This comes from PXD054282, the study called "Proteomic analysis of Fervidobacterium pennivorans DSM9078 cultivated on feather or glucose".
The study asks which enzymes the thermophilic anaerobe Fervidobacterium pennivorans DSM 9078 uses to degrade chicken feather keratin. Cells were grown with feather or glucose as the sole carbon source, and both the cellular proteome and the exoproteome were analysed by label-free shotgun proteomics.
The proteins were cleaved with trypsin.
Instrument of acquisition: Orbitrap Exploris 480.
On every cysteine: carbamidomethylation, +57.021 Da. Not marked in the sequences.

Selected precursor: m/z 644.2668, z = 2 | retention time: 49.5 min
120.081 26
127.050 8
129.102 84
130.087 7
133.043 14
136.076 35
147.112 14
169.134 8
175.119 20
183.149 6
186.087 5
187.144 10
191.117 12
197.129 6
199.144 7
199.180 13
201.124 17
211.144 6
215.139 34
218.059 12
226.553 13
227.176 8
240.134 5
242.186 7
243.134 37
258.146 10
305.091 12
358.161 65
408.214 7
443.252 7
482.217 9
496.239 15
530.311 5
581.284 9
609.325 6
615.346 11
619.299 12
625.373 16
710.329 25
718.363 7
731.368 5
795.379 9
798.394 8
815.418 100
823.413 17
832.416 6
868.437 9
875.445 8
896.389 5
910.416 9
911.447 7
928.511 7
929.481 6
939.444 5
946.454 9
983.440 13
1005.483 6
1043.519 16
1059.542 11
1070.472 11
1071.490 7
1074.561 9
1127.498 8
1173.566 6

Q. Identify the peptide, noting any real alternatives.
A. CGSCIEVCRF
Posterior probability: 99%
Other contenders: none close

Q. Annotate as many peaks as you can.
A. 120.081: F immonium, 133.043: a1, 218.059: b2, 305.091: b3, 482.217: y3, 581.284: y4, 710.329: y5, 823.413: y6, 983.440: y7, 1070.472: y8, 1127.498: y9

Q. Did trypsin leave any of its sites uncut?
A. The number of missed sites is 1: after R9.

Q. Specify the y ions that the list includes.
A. y3, y4, y5, y6, y7, y8 and y9.

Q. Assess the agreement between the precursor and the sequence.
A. We calculate m/z 644.2676, so the error is -1.2 ppm.